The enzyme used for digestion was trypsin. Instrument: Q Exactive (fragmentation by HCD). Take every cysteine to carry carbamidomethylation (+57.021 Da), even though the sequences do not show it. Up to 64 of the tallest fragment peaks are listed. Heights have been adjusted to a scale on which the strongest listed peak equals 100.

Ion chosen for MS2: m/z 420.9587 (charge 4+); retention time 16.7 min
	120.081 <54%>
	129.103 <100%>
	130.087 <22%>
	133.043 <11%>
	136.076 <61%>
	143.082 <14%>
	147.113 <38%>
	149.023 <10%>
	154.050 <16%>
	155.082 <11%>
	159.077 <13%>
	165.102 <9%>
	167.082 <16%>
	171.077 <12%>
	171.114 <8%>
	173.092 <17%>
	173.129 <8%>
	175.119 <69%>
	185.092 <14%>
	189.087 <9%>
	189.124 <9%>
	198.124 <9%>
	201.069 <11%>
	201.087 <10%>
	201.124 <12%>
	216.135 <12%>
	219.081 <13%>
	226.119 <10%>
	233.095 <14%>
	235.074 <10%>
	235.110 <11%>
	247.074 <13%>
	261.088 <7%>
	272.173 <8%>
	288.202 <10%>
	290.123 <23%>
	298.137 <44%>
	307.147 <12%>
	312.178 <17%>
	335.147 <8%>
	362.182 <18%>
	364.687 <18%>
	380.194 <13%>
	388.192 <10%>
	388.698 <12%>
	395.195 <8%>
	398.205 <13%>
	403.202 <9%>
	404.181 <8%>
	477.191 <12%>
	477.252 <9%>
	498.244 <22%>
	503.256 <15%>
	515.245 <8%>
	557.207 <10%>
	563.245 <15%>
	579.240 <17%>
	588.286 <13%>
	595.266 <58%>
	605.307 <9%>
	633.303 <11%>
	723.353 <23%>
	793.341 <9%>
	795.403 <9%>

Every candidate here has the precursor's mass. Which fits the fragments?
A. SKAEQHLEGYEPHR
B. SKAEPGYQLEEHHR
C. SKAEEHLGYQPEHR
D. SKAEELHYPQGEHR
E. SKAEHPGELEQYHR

Option D.

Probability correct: 0.99
Fragment matches:
- 175.119: y1
- 136.076: imm. Y
- 723.353: y6
- 498.244: y4
- 362.182: y6^2+
- 312.178: y2
- 398.205: b7^2+
- 380.194: int ELH
- 216.135: b2
- 633.303: y10^2+
- 198.124: b2-H2O
- 795.403: b7
- 395.195: b10^3+